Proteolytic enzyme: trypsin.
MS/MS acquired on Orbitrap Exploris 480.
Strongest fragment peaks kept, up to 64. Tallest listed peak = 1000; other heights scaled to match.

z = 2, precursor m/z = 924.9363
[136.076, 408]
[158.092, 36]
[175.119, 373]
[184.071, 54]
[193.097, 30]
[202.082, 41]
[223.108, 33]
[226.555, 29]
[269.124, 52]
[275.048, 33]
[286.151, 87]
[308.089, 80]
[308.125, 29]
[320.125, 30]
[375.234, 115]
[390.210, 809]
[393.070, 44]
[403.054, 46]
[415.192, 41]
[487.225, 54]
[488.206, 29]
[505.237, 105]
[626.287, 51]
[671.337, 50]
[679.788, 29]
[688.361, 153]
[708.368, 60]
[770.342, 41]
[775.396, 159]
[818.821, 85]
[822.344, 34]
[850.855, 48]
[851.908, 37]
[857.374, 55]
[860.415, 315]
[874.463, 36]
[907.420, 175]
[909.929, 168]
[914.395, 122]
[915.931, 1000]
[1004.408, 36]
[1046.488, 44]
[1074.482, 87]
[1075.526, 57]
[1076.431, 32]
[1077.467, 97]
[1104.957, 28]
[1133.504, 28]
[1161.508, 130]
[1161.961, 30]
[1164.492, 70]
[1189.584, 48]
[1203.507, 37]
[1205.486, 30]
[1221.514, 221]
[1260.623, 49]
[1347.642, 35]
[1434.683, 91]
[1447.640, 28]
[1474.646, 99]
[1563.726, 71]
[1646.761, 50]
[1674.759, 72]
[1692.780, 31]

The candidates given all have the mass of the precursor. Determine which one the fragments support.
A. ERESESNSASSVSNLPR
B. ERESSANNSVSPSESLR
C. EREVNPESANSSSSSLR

B. Totals of matched b and y ions: 9 for A, 19 for B and 9 for C.

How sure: 0.99
Fragment ions: y1 175.119; y3 375.234; y6 688.361; y7 775.396; y8 874.463; y10 1075.526; y11 1189.584; y12 1260.623; y13 1347.642; y14 1434.683; y15 1563.726; y16^2 860.415; b2 286.151; b3 415.192; b9^2 488.206; b10 1074.482; b11 1161.508; b14 1474.646; b16 1674.759; y1-17 158.092; y6-17 671.337; y16-17^2 851.908; b2-17 269.124; a10 1046.488; a16 1646.761; precursor-18^2 915.931; int NS-18 184.071; int NS 202.082